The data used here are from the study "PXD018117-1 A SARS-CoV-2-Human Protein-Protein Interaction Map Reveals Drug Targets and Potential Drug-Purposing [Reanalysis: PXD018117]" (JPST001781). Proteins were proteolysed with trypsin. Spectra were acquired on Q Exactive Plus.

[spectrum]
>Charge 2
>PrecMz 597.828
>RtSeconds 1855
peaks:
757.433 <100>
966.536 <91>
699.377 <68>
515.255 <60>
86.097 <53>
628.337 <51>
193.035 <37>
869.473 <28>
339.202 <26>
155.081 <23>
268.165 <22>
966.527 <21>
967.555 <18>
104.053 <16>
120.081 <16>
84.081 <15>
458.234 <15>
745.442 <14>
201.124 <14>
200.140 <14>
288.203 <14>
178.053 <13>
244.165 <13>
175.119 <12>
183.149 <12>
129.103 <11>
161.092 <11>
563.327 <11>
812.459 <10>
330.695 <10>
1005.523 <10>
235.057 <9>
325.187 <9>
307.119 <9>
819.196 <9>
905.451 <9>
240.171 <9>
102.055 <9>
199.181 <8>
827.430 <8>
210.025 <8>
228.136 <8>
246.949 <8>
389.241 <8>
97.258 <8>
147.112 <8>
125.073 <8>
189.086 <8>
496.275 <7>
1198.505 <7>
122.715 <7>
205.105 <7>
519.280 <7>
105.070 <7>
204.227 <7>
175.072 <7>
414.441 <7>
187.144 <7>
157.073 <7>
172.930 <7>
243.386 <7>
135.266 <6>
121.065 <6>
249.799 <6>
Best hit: LDPGLALGPGER
Certainty: 99%
Modifications: none
Formula: C52H87N15O17
Calculated mass: 1193.6404 Da
Cleavages seen: 8 of 11
Neutral mass: 1193.641 Da
Stretches of unproven order: L1-D2, P9-E11
Peaks accounted for:
imm L/I	86.097
imm E	102.055
y1+	175.119
a2+	201.124
PGL internal	268.165
LGPG internal	325.187
PGLA internal	339.202
y4+	458.234
b5+	496.275
y5+	515.255
y6+	628.337
y7+	699.377
y8+	812.459
y9+	869.473
y10+	966.536